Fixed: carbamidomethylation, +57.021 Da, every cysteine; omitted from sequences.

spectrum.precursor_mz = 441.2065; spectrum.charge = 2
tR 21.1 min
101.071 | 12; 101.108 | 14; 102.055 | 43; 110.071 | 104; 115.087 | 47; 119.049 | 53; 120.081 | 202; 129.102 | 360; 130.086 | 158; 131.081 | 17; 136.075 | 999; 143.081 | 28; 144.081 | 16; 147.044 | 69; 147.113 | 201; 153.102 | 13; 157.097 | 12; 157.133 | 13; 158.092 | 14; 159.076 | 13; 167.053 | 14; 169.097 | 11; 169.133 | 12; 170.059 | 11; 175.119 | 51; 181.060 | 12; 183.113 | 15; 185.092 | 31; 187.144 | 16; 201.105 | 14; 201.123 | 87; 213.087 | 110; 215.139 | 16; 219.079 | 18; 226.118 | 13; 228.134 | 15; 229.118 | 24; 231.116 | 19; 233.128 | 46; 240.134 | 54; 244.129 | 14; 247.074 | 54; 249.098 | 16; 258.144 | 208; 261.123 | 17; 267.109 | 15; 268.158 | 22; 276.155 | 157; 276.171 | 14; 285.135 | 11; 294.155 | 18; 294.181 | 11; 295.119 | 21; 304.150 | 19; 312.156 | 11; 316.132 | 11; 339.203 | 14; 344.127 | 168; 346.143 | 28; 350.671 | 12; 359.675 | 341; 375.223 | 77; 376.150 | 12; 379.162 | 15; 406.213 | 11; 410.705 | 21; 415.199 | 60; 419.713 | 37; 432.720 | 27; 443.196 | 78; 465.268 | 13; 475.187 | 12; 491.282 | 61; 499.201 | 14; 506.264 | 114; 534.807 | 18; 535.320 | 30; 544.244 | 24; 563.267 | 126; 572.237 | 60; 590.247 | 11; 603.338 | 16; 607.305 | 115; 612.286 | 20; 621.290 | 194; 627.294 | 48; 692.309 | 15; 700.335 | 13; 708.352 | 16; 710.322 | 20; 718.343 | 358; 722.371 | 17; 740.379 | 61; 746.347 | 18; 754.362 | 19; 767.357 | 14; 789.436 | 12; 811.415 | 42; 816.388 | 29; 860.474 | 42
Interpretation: YPDMVEK
Probability: 0.99
Chemical formula: C39H60N8O13S
Bonds covered: 6 of 6
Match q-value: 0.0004
Neutral mass: 880.398 Da
Order not shown by the fragments: none
Peak identities: imm(K) at 101.11; imm(E) at 102.06; y1-18 at 129.10; y1-17 at 130.09; imm(Y) at 136.08; y1 at 147.11; internal PD-28 at 185.09; internal VE-28 at 201.12; internal PD at 213.09; internal DM-28 at 219.08; internal VE at 229.12; internal MV at 231.12; a2 at 233.13; internal DM at 247.07; y2-18 at 258.14; b2 at 261.12; y2 at 276.16; internal PDM at 344.13; internal DMV at 346.14; y6-18(2+) at 350.67; y6(2+) at 359.68; y3 at 375.22; b3 at 376.15; internal PDMV at 443.20; internal DMVE at 475.19; y4 at 506.26; internal PDMVE at 572.24; y5 at 621.29; y6-18 at 700.34; y6 at 718.34

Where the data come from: The protease used was trypsin. Mass spectrometer: Q Exactive HF-X.